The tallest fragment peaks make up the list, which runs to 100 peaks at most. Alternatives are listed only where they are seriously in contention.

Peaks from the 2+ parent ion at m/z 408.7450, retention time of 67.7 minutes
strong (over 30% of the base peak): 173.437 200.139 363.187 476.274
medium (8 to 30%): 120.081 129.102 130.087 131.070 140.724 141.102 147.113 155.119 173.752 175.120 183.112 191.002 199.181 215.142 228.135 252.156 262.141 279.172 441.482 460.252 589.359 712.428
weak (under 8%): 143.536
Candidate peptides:
* NLLLTDK (0.99)
PTMs: none
Chemical formula: C36H65N9O12
Error: +0.2 ppm
Matched intensity: 47%
Protein match: Testis-specific serine kinase substrate (Tsks, O54887)
Taxon: Mus musculus
Neutral mass: 815.475 Da
Order not shown by the fragments: N1-L2
Ion assignments: 200.139 (a_2+), 363.187 (y_3+), 476.274 (y_4+), 147.113 (y_1+), 589.359 (y_5+), 262.141 (y_2+), 129.102 (y_1-H2O+), 130.087 (y_1-NH3+), 228.135 (b_2+), 215.142 (int(LT))

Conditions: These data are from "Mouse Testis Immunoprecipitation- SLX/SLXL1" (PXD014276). Species sampled: Mus musculus. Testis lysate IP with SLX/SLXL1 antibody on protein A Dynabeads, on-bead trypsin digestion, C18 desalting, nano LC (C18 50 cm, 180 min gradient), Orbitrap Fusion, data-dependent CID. Sample conditions: material: testis lysate; treatment: SLX/SLXL1 antibody immunoprecipitation. Protein digestion was performed with trypsin. Frag. method: HCD.